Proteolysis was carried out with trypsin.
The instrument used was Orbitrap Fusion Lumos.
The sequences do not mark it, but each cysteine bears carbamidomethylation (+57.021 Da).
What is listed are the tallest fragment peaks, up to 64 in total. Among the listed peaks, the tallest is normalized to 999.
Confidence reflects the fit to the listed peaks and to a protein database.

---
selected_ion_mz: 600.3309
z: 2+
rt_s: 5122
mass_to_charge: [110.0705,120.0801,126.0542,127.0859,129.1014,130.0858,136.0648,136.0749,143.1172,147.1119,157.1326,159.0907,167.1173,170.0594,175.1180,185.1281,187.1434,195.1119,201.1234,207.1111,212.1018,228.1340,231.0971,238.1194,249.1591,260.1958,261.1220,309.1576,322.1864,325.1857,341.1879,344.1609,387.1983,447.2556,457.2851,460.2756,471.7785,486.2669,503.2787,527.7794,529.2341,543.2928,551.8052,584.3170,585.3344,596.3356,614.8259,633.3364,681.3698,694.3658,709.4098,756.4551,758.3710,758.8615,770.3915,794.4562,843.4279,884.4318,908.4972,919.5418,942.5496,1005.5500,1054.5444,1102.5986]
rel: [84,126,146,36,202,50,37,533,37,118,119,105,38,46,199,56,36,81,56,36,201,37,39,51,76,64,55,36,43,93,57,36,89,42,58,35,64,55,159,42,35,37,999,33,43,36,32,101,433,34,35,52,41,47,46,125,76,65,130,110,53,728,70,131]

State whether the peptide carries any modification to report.
None to report.

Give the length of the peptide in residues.
Its length is 10 residues.

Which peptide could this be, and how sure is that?
PPPNLPYFVR
Match confidence: 0.99
Runners-up: n/a

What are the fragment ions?
551.81 = y(9)²⁺ | 1005.55 = y(8) | 136.07 = imm Y | 681.37 = y(5) | 212.10 = int(PN) | 175.12 = y(1) | 503.28 = y(8)²⁺ | 1102.60 = y(9) | 908.50 = y(7) | 120.08 = imm F | 794.46 = y(6) | 325.19 = int(PNL) | 195.11 = b(2) | 341.19 = y(5)²⁺ | 261.12 = int(PY) | 167.12 = a(2) | 543.29 = y(9)-NH3²⁺ | 228.13 = int(NL) | 309.16 = int(PPN) | 584.32 = y(4)

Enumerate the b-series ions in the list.
b2.